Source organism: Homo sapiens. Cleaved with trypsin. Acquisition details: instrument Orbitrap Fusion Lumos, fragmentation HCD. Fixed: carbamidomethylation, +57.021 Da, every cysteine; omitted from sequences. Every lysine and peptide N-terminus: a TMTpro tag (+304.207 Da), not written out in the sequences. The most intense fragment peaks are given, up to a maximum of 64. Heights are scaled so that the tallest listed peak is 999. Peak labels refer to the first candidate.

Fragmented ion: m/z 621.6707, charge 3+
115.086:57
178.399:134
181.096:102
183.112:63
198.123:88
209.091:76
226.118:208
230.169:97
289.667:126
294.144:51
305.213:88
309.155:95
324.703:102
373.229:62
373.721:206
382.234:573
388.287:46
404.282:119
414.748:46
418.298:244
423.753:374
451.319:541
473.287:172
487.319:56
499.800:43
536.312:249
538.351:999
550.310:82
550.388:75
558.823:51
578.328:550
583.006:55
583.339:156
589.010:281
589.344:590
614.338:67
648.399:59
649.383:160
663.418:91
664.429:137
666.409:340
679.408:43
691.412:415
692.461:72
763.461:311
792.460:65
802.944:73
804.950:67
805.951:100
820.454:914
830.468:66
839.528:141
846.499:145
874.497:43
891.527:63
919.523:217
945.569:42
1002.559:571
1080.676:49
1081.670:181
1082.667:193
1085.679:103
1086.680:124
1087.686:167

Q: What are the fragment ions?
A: y2 (538.351) | b4 (820.454) | precursor-H3PO4(3+) M+1 (589.344) | y4(2+) (382.234) | b6-H3PO4 (1002.559) | b2 (578.328) | y1 (451.319) | b3 (691.412) | y5-H3PO4(2+) (423.753) | y3 (666.409) | y4 (763.461) | precursor-H3PO4(3+) (589.010) | b1 (418.298) | b5 (919.523) | PQ internal (226.118) | y4-NH3(2+) (373.721) | y6-H3PO4(2+) (473.287) | y3-NH3 (649.383) | y5-H3PO4 (846.499) | y3-H2O(2+) (324.703) | a3 (663.418) | cleaved tag (305.213) | PQ-CO internal (198.123) | a4 (792.460) | a5 (891.527) | y4-H2O(2+) (373.229) | y3-H2O (648.399) | y6-H3PO4 (945.569)

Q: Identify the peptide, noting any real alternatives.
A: LCIEVT[+79.9663]PQSK, 0.99

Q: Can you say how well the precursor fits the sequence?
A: Theory gives m/z 621.6696; the error is then +1.8 ppm.

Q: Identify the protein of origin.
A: ATP-binding cassette sub-family E member 1 (ABCE1, P61221), residues 37 to 46.

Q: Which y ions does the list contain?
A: y1, y2, y3 and y4.